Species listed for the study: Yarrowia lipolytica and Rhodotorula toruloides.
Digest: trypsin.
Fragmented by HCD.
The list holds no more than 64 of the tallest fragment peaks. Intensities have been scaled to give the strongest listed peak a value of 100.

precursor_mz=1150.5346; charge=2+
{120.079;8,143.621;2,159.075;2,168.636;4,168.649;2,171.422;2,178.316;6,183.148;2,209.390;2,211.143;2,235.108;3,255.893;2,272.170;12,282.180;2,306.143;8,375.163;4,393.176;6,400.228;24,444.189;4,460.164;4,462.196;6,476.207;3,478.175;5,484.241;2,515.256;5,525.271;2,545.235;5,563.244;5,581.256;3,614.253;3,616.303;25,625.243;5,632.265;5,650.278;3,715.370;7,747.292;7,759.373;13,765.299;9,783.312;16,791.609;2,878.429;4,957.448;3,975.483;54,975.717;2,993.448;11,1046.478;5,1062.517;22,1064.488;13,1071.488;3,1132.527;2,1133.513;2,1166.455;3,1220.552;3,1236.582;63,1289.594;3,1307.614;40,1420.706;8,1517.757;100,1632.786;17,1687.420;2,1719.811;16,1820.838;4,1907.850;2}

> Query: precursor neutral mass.
Mass (neutral) 2299.055 Da, computed as (m/z − 1.00728) × 2.

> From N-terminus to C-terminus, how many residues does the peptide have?
22 residues.

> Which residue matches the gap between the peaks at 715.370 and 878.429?
Delta = 163.059; match: tyrosine (Y) (residue mass 163.063).

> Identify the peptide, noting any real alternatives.
SAFSSTSDPLASSSPYVTDQPR
Estimated confidence: almost certain

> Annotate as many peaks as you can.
{"imm F": 120.079, "b2": 159.075, "internal PL-28": 183.148, "internal PL": 211.143, "internal FS": 235.108, "y2": 272.170, "internal PLA": 282.180, "b3": 306.143, "b4-18": 375.163, "b4": 393.176, "y3": 400.228, "b5-18": 462.196, "y4": 515.256, "b6-18": 563.244, "b6": 581.256, "y5": 616.303, "b7-18": 650.278, "y6": 715.370, "y14^2": 759.373, "b8-18": 765.299, "b8": 783.312, "y7": 878.429, "y8": 975.483, "b10": 993.448, "b11-18": 1046.478, "y9": 1062.517, "b11": 1064.488, "y20^2": 1071.488, "y10-17": 1132.527, "b12-18": 1133.513, "b13-18": 1220.552, "y11": 1236.582, "y12-18": 1289.594, "y12": 1307.614, "y13": 1420.706, "y14": 1517.757, "y15": 1632.786, "y16": 1719.811, "y17": 1820.838}

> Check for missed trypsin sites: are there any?
The peptide contains none.

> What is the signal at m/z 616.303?
What appears at m/z 616.303 is y5, namely the last 5 residues (TDQPR), charge 1+.

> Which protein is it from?
Sorting nexin-3 (RHTO0S_18e03158g, A0A061BKW6, Rhodotorula toruloides), residues 39 to 60 (other genes whose proteins hold it: 2).